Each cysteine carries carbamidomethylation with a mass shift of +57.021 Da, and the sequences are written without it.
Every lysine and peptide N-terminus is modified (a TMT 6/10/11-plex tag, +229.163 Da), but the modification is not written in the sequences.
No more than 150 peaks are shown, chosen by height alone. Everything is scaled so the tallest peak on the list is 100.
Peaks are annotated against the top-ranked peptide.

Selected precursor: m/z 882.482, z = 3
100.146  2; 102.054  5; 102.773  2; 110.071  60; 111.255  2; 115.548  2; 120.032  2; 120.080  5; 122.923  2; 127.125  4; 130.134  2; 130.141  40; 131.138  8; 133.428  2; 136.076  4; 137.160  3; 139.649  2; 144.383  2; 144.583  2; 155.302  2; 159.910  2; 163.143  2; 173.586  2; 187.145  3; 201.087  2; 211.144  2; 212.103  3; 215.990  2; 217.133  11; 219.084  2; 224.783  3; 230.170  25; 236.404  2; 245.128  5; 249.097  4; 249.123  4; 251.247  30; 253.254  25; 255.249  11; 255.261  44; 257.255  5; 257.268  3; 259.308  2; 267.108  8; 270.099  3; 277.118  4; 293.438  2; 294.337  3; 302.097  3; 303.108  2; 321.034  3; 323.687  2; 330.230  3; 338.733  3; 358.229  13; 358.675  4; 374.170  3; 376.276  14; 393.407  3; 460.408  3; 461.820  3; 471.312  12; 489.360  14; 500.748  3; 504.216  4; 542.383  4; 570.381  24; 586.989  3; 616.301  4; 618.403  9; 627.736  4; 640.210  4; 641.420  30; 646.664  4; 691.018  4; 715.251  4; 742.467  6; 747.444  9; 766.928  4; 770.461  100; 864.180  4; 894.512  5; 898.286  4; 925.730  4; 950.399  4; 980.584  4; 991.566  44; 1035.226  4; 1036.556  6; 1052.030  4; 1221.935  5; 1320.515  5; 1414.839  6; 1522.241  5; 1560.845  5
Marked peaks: y1 +K (376.276) | y2 +L (489.360) | y3 +E (618.403) | y4 +E (747.444) | y5 +F (894.512) | y6 +P (991.566) | b1 +Q (358.229) | b2 +I (471.312) | b3 +V (570.381) | b4 +A (641.420) | b5 +E (770.461) | b7 +HE (1036.556) | a1 (330.230) | a3 (542.383) | a5 (742.467) | internal AE (201.087) | internal LP (211.144) | internal PF-CO (217.133) | internal PF (245.128) | internal EH-H2O (249.097) | internal EF-CO (249.123) | internal EH (267.108) | internal EF (277.118) | internal PFE (374.170) | internal PFEEL (616.301) | imm(E) (102.054) | imm(H) (110.071) | imm(F) (120.080) | whole tag (230.170) | reporter ion (127.125) | reporter ion (130.134) | reporter ion (130.141) | reporter ion (131.138)
Candidate sequences:
1. QIVAEHEFEAGTLPFEELK	secure
Mods: only the fixed ones; Formula: C116[13C]8H191N25[15N]2O36; Intensity explained: 62%; Residues whose order the peaks leave open: H6-E7, F8-L13

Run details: Taxonomy: Mytilus galloprovincialis. enzyme=trypsin. Spectra were acquired on LTQ Orbitrap Elite.